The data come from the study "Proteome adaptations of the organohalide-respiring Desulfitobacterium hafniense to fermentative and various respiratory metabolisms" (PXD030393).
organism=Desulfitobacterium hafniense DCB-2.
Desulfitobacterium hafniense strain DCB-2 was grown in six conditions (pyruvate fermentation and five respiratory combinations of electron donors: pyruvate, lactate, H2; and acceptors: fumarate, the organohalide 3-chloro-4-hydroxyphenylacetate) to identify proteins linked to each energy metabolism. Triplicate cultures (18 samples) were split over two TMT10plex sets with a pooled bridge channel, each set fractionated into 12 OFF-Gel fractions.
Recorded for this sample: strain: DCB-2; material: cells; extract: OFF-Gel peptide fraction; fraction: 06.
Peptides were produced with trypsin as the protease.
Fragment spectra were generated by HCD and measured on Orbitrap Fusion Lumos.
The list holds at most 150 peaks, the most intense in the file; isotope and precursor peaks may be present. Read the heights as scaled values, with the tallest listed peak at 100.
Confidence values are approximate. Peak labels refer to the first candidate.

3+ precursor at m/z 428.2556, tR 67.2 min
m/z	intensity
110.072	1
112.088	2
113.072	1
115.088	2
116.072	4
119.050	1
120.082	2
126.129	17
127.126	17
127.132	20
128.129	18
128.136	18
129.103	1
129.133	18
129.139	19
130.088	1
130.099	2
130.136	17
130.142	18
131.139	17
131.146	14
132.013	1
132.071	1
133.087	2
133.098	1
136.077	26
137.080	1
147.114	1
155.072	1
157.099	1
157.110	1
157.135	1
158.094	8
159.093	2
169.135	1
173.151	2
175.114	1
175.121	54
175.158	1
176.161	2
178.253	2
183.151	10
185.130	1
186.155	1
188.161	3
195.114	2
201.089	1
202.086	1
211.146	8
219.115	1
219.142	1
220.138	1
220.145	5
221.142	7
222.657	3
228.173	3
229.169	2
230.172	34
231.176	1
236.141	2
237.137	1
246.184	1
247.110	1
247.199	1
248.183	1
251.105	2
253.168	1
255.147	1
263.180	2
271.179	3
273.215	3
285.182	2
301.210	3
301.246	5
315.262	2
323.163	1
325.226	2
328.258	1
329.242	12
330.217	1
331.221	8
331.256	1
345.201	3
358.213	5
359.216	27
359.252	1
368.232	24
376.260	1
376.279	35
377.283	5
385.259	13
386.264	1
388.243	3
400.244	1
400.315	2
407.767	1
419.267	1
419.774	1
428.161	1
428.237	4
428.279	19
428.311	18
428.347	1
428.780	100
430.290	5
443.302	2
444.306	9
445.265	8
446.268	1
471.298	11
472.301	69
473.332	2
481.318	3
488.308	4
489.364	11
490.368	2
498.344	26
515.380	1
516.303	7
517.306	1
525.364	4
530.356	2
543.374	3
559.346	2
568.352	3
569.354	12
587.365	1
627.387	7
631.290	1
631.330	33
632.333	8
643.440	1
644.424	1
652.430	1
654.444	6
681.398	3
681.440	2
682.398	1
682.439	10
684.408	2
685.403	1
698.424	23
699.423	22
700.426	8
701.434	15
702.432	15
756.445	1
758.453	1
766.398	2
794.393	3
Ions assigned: 376.279: y1+, 230.172: intact tag, 631.330: b5+, 136.077: Y immonium, 127.132: tag reporter, 129.139: tag reporter, 128.129: tag reporter, 130.142: tag reporter, 129.133: tag reporter, 128.136: tag reporter, 127.126: tag reporter, 126.129: tag reporter, 130.136: tag reporter, 131.139: tag reporter, 131.146: tag reporter, 489.364: y2+, 445.265: b3+, 632.333: b5+ iso1, 516.303: b4+, 377.283: y1+ iso1, 488.308: a4+, 301.210: b1+, 794.393: b6+, 273.215: a1+, 388.243: b2+, 766.398: a6+, 490.368: y2+ iso1, 137.080: Y immonium iso1, 359.252: y1-NH3+, 446.268: b3+ iso1, 517.306: b4+ iso1, 231.176: intact tag iso1, 652.430: y3+
Sequence: [+229.1629]-ASGADYIK[+229.1629]
Match confidence: 0.99
Mods: a TMT 6/10/11-plex tag on the N-terminus and a TMT 6/10/11-plex tag on K8
Calculated mass: 1281.7334 Da
Error: +9.0 ppm
Share of listed intensity explained: 36%
Cleavages seen: 7 of 7
Measured neutral mass: 1281.745 Da